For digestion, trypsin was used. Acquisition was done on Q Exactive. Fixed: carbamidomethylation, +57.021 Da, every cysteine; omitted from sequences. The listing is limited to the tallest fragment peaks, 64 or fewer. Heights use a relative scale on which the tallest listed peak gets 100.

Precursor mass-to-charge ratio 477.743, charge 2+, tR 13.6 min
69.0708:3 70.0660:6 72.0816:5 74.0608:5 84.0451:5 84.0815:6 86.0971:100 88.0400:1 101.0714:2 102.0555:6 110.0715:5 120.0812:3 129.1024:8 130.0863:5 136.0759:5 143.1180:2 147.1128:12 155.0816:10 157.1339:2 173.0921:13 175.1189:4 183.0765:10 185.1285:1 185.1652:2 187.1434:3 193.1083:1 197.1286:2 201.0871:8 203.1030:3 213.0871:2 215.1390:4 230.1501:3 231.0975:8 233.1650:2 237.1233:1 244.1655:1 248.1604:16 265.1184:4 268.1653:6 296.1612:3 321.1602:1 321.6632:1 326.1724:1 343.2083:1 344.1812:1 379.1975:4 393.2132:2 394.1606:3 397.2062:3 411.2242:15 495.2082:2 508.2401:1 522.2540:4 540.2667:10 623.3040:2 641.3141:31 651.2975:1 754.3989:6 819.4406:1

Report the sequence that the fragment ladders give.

The precursor at m/z 477.743, charge 2+, has a neutral mass of 953.471 Da.

y ions, from the C-terminus, starting at water plus a proton (19.018):
y1 147.1128: +128.0950 = K
y2 248.1604: +101.0476 = T
y3 411.2242: +163.0638 = Y
y4 540.2667: +129.0425 = E
y5 641.3141: +101.0474 = T
y6 754.3989: +113.0848 = L/I
Step from the final y ion to the whole peptide (MH+): 200.08 = a gap that could be A + E

These steps get as far as [200.08]LTEYTK, leaving the gaps open. L = Leu or Ile.

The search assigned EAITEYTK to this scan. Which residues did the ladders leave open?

- EA: calculated 200.080, observed 200.08
Peptide mass: 953.471 Da (calculated).

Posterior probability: 0.99
Fragment annotation:
  74.06 imm T
  84.05 imm E-H2O
  84.08 imm K-NH3
  86.10 imm L/I
  102.06 a1+
  129.10 y1-H2O+
  130.09 y1-NH3+
  136.08 imm Y
  147.11 y1+
  157.13 int. AI-CO
  173.09 a2+
  183.08 b2-H2O+
  185.13 int. AI
  187.14 int. IT-CO
  197.13 int. IT-H2O
  201.09 b2+
  203.10 int. TE-CO
  213.09 int. TE-H2O
  215.14 int. IT
  230.15 y2-H2O+
  231.10 int. TE
  237.12 int. YT-CO
  248.16 y2+
  265.12 int. YT
  296.16 b3-H2O+
  321.16 y5++
  326.17 int. ITE-H2O
  344.18 int. ITE
  393.21 y3-H2O+
  394.16 int. TEY
  397.21 b4-H2O+
  411.22 y3+
  495.21 int. TEYT
  522.25 y4-H2O+
  540.27 y4+
  623.30 y5-H2O+
  641.31 y5+
  754.40 y6+